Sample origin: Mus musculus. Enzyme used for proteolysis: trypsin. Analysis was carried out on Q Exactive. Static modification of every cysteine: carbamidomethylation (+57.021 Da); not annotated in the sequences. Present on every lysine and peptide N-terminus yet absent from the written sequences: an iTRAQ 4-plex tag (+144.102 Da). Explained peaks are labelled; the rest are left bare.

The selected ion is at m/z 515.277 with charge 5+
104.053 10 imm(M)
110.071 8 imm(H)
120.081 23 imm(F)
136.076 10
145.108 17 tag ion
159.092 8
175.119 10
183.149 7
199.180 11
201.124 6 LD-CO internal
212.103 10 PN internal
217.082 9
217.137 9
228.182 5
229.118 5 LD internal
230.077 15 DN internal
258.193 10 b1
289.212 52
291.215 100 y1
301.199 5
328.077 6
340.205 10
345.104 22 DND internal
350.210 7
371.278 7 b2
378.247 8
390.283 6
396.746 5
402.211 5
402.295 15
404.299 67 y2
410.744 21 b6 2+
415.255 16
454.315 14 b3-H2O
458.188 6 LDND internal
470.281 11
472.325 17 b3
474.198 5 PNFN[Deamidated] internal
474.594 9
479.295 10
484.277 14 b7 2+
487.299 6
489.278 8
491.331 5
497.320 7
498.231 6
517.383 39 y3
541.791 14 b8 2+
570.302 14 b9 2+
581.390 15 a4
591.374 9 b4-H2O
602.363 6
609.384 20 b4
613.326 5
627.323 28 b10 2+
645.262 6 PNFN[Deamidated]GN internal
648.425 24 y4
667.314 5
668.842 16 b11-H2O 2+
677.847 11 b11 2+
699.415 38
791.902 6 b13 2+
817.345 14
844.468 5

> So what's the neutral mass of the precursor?
(m/z − 1.00728) × 5 = 2571.349 Da.

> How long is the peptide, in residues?
Its length is 20 residues.

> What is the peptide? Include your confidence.
IITHPNFN[Deamidated]GNTLDNDIMLIK
ID confidence: firm
Alternatives: n/a

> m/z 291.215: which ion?
What appears at m/z 291.215 is y1, namely the last residue (K), charge 1+.

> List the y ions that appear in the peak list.
y1, y2, y3 and y4.

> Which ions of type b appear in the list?
b1, b2, b3, b4, b6, b7, b8, b9, b10, b11 and b13.

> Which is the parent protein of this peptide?
Trypsin (P00761, Sus scrofa), residues 78 to 97.